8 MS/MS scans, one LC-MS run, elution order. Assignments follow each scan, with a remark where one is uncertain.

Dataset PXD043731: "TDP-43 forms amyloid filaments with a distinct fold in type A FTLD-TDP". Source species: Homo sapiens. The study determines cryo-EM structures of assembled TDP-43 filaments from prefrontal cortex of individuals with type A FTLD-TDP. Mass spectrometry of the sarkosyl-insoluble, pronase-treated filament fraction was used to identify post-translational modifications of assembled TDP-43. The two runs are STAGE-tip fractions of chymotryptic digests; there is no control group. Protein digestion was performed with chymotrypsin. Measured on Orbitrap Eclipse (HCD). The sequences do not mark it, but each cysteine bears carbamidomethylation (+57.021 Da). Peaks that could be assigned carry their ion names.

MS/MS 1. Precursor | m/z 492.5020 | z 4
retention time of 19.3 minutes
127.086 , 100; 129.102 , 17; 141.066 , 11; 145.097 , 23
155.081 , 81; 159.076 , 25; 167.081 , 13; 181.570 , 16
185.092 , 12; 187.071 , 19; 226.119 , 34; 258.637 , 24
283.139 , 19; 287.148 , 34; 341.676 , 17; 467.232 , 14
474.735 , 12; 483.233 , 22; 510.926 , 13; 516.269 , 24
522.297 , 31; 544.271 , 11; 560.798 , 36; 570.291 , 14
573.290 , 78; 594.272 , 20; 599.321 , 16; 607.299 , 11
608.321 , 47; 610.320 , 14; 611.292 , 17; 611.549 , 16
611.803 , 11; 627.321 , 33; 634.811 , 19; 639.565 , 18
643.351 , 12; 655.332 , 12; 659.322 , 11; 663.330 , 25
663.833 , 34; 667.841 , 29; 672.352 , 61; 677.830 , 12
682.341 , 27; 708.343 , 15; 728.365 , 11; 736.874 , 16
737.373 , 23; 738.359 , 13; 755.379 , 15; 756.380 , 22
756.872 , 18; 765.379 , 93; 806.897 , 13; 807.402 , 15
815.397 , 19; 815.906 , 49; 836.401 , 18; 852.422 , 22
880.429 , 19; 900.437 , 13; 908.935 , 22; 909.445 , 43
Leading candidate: unidentified

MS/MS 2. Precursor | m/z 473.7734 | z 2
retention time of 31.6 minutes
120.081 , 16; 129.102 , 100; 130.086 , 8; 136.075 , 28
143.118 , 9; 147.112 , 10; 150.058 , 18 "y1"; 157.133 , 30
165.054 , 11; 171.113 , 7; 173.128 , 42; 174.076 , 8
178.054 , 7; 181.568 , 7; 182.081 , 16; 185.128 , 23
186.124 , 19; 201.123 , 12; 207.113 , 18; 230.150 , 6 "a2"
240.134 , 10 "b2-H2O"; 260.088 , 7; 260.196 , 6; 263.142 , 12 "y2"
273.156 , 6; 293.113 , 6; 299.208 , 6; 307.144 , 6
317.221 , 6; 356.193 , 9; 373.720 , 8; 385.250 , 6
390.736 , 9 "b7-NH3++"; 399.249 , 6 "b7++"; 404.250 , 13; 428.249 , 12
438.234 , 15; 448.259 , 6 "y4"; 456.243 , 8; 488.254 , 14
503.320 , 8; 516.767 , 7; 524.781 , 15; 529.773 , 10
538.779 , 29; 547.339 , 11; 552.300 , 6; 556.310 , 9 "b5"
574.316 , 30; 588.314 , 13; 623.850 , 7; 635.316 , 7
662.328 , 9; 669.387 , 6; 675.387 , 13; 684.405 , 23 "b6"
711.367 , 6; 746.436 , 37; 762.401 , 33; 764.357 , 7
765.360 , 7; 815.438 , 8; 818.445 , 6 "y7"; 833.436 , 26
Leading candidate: KEQLGKLM (90%)
Monoisotopic mass: 945.5317 Da
Precursor mass error: +0.5 ppm
Share of listed intensity explained: 12%
Protein: Myosin-11 (MYH11, P35749)
Organism: Homo sapiens
Order not fixed by the main ion series: E2-L4

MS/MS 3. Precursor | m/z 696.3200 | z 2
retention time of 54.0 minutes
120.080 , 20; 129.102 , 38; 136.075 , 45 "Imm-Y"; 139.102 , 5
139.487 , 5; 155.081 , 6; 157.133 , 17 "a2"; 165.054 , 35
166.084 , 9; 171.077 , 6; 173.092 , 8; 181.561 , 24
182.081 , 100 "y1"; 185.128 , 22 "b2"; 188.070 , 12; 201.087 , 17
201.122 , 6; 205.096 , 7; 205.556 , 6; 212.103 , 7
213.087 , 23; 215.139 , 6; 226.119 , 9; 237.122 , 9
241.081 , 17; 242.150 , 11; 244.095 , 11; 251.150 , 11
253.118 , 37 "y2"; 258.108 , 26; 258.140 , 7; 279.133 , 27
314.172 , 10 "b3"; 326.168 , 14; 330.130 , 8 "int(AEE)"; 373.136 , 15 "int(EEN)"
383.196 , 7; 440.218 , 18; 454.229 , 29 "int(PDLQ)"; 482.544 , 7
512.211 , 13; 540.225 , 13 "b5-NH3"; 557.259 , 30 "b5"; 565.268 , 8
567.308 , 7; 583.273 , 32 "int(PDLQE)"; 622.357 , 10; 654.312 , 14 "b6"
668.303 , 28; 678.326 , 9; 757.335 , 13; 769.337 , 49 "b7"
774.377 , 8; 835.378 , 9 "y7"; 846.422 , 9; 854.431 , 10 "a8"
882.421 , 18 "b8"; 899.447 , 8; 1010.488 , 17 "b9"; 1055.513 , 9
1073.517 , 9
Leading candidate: LAEENPDLQEAY (99%)
Monoisotopic mass: 1390.6252 Da
Precursor mass error: +0.1 ppm
Share of listed intensity explained: 47%
Protein: Ganglioside-induced differentiation-associated protein 1 (GDAP1, Q8TB36)
Organism: Homo sapiens
Order not fixed by the main ion series: L1-A2, E4-N5

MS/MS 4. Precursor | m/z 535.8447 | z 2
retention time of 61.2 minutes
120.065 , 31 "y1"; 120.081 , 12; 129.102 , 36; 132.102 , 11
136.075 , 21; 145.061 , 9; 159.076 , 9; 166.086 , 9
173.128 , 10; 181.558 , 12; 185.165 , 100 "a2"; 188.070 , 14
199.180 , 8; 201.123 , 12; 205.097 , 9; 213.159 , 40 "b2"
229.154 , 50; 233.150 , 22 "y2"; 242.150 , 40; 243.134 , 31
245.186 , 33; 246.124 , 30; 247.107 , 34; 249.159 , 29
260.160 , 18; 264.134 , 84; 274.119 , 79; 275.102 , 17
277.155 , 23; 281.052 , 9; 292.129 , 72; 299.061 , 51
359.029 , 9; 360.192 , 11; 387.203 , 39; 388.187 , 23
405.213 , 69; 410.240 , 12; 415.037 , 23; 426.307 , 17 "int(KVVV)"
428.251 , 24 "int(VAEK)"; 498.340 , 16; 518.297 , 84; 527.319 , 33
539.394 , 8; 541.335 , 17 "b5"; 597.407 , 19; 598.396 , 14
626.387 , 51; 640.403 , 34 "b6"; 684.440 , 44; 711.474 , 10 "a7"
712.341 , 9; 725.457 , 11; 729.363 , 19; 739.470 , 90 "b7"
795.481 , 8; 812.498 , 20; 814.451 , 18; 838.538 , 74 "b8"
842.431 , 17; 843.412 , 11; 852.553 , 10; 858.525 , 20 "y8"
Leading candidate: LVAEKVVVIT (99%)
Monoisotopic mass: 1069.6747 Da
Precursor mass error: +0.1 ppm
Share of listed intensity explained: 26%
Protein: Heat shock protein HSP 90-beta (HSP90AB1, P08238)
Organism: Homo sapiens
Order not fixed by the main ion series: L1-V2, A3-K5

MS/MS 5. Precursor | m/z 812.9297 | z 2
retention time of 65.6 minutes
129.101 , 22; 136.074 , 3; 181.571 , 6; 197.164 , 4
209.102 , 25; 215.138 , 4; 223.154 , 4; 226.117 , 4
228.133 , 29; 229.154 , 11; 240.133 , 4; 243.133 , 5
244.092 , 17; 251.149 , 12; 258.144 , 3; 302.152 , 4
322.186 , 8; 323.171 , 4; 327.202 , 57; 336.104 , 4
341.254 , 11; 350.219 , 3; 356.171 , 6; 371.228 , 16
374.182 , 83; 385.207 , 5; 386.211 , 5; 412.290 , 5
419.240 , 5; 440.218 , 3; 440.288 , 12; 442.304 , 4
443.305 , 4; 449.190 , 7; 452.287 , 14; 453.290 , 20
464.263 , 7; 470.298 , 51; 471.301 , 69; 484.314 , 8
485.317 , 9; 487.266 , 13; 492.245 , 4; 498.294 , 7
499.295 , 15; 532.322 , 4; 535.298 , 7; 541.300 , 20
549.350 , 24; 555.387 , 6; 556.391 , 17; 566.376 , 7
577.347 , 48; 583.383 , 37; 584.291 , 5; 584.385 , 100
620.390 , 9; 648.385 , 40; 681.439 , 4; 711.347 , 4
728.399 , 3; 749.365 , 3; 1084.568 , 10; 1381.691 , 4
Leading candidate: unidentified

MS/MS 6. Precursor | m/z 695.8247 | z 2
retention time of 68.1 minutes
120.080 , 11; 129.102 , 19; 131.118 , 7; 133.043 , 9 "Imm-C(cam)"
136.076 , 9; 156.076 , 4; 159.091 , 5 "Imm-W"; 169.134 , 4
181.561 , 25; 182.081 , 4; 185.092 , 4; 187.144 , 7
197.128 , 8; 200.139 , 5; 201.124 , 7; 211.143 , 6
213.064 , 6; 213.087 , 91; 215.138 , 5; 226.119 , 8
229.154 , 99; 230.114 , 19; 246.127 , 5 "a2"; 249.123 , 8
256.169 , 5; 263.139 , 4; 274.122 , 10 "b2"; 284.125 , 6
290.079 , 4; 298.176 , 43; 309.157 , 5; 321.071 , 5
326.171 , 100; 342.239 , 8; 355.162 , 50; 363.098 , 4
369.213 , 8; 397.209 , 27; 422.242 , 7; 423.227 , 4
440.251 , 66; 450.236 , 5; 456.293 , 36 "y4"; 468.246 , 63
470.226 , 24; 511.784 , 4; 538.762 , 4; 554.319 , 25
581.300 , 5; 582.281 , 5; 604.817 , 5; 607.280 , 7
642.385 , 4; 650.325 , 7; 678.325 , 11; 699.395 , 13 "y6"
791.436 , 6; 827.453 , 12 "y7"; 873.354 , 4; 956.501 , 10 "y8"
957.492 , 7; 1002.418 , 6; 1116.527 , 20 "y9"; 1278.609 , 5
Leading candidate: LCCEQGWPARL selected as M+1 (90%)
Monoisotopic mass: 1388.6329 Da
Share of listed intensity explained: 12%
Protein: Man(5)GlcNAc(2)-PP-dolichol translocation protein RFT1 (RFT1, Q96AA3)
Organism: Homo sapiens
Order not fixed by the main ion series: L1-C2, G6-W7, P8-L11

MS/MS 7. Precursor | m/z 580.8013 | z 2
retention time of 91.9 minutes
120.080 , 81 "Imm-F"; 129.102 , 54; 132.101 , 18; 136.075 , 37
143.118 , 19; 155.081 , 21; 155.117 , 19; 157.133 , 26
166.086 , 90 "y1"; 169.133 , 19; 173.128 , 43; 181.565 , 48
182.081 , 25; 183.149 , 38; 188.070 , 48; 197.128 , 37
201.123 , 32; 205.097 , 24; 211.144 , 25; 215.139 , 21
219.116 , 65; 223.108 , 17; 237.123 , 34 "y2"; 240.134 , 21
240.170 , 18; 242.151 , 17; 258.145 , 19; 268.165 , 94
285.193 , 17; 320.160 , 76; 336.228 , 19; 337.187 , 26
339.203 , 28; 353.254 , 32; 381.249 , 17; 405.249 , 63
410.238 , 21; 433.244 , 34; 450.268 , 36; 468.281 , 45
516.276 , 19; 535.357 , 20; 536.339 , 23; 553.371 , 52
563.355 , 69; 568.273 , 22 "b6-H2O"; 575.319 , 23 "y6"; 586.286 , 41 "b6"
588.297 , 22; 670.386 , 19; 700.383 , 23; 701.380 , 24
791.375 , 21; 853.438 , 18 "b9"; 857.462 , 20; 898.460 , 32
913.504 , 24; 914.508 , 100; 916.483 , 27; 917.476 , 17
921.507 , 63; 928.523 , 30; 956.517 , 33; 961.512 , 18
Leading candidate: GAQDTLPVAAAF (80%)

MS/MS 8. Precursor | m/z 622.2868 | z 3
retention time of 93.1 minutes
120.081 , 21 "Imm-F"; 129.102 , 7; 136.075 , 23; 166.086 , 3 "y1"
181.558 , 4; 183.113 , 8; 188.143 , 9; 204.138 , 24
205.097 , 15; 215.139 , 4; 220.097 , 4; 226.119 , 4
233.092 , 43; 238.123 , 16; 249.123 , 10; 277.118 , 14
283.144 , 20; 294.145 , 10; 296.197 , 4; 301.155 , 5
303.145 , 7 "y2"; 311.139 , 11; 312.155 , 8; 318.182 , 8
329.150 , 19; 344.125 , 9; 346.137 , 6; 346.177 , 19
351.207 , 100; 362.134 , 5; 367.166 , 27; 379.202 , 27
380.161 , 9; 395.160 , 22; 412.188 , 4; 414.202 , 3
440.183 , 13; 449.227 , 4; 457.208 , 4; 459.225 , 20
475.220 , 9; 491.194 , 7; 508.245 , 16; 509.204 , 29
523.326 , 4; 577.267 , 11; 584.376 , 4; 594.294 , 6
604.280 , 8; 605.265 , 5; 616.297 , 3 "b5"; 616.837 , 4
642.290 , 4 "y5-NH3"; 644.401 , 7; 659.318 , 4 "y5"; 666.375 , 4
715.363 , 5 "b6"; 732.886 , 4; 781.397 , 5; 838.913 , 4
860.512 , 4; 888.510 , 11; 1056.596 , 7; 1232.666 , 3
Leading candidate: CMKPVVEETMQDIHF selected as M+1 (90%)
Monoisotopic mass: 1862.8365 Da
Share of listed intensity explained: 6%
Protein: Antiviral innate immune response effector IFIT1 (IFIT1, P09914)
Organism: Homo sapiens
Order not fixed by the main ion series: C1-V5, E7-M10, Q11-I13